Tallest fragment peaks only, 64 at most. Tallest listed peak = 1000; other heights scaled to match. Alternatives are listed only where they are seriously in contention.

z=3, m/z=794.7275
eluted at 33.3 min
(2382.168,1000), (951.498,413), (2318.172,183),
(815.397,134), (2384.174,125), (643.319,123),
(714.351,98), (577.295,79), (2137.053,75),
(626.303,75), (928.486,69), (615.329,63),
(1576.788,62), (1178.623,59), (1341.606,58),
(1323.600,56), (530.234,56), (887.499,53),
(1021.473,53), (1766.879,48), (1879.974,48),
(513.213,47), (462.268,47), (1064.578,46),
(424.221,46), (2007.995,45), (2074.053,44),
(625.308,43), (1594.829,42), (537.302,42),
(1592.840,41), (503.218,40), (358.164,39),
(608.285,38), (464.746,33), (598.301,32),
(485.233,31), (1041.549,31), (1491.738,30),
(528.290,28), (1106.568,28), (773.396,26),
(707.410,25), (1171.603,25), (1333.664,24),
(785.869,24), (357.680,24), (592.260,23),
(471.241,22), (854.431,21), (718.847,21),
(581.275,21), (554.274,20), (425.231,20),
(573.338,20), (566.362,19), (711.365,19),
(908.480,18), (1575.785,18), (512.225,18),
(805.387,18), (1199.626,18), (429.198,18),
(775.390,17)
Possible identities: {"MLEEIM(ox)KYEASILTHDSSIR": "secure"}
PTMs: oxidation on M6
Molecular formula: C102H168N26O35S2
Precursor error: -0.0 ppm
Intensity explained: 45%
Bonds covered: 10 of 19
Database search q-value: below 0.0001
Protein: Fibrinogen gamma chain (FGG, P02679)
Position in protein: 115-134
Precursor neutral mass: 2381.161 Da
Order taken from the database: M1-E4, M6-K7, Y8-E9, A10-S11, S17-R20
Peak annotations: 357.68 [y(6)^2], 462.27 [y(4)], 464.75 [y(8)^2], 503.22 [b(4)], 577.30 [y(5)], 714.35 [y(6)], 718.85 [b(12)-18^2], 773.40 [prec-64^3], 775.39 [b(13)-18^2], 815.40 [y(7)], 928.49 [y(8)], 1199.63 [y(11)], 1323.60 [b(11)-18], 1341.61 [b(11)], 1491.74 [y(13)], 1766.88 [y(15)], 1879.97 [y(16)], 2074.05 [y(18)-64], 2382.17 [prec]

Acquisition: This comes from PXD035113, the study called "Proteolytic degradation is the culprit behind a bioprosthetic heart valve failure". Species sampled: Homo sapiens. Enzyme: trypsin. The peptides were measured on maXis.